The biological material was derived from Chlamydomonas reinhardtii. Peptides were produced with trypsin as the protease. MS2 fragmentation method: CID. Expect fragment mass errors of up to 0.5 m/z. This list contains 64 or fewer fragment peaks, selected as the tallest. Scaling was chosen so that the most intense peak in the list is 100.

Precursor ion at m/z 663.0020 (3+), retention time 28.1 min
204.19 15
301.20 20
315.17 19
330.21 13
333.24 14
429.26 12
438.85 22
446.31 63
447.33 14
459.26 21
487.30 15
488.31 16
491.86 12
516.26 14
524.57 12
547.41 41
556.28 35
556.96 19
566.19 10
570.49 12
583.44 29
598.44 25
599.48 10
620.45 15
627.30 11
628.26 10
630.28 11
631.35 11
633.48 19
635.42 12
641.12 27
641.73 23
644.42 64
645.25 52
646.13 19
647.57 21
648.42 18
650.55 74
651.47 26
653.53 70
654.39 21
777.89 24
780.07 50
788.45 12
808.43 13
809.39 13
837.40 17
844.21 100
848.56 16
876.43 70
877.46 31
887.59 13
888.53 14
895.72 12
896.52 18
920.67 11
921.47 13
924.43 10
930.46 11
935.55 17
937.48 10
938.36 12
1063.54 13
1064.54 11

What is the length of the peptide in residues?
Residue count: 17.

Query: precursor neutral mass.
By the relation M = (m/z − 1.00728) × 3, M is 1985.984 Da.

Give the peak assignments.
  204.19 y3^2+ +LFK
  876.43 y8
  438.85 y8^2+
  780.07 y14^2+
  848.56 y15^2+ +H
  429.26 b3 +KYH
  491.86 b8^2+
  556.28 b9^2+ +E
  446.31 b12^3+ +PGA
  837.40 b7-17
  547.41 b9-18^2+
  877.46 y8 M+1

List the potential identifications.
KYHPDVNKEPGAEDLFK
Probability: 99%